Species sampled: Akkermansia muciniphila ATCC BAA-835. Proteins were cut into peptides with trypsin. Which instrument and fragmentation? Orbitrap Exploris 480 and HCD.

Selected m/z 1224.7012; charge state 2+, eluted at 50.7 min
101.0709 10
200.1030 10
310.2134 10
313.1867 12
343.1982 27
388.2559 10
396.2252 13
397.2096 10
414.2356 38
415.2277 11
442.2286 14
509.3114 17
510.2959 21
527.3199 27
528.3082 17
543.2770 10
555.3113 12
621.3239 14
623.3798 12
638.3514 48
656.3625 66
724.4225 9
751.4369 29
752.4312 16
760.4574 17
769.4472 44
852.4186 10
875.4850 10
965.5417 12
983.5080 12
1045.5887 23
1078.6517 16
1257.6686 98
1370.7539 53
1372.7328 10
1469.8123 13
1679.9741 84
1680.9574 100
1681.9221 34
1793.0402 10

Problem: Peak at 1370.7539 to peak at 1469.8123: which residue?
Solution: The observed gap, 99.0584, agrees with the residue mass of valine (V), 99.0684.

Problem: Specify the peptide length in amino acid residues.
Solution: A total of 23 residues.

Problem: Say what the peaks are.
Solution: 388.2559 is y3, 760.4574 is y7, 875.4850 is y8, 1045.5887 is y10, 1257.6686 is y12, 1370.7539 is y13, 1469.8123 is y14, 1679.9741 is y16, 1793.0402 is y17, 343.1982 is b3, 414.2356 is b4, 527.3199 is b5, 656.3625 is b6, 769.4472 is b7, 1078.6517 is b10, 396.2252 is b4-H2O, 397.2096 is b4-NH3, 509.3114 is b5-H2O, 510.2959 is b5-NH3, 638.3514 is b6-H2O, 751.4369 is b7-H2O, 200.1030 is QA internal, 310.2134 is PLV internal, 313.1867 is LQA internal, 442.2286 is QALE internal, 101.0709 is imm(Q)

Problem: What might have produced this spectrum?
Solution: TLQALELPLVLPDGIDTATVLQK (very high)

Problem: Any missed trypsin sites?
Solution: No missed cleavages.

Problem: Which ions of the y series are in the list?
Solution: y3, y7, y8, y10, y12, y13, y14, y16 and y17.

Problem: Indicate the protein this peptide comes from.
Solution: 3-dehydroquinate synthase (aroB, B2URF8), residues 302 to 324.

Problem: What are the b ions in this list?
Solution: b3, b4, b5, b6, b7 and b10.